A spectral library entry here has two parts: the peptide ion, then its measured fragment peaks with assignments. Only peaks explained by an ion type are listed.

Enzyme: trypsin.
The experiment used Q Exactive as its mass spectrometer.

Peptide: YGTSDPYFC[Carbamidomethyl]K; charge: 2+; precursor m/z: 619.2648
120.081 13 imm(F)
129.102 31 y1-H2O+
130.086 9 y1-NH3+
133.043 2 imm(C(cam))
136.076 100 imm(Y)
147.113 10 y1+
159.077 3 internal-GT
193.097 7 a2+
221.092 16 b2+
233.129 10 internal-PY-CO
261.124 14 internal-PY
289.132 2 y2-H2O+
290.118 2 y2-NH3+
307.143 26 y2+
308.107 3 internal-FC[Carbamidomethyl]
357.667 3 y5++
408.190 6 internal-PYF
454.213 24 y3+
568.224 3 internal-PYFC[Carbamidomethyl]
617.271 6 y4+
714.330 40 y5+
916.383 2 y7+
1017.443 2 y8+
Estimated probability: 99%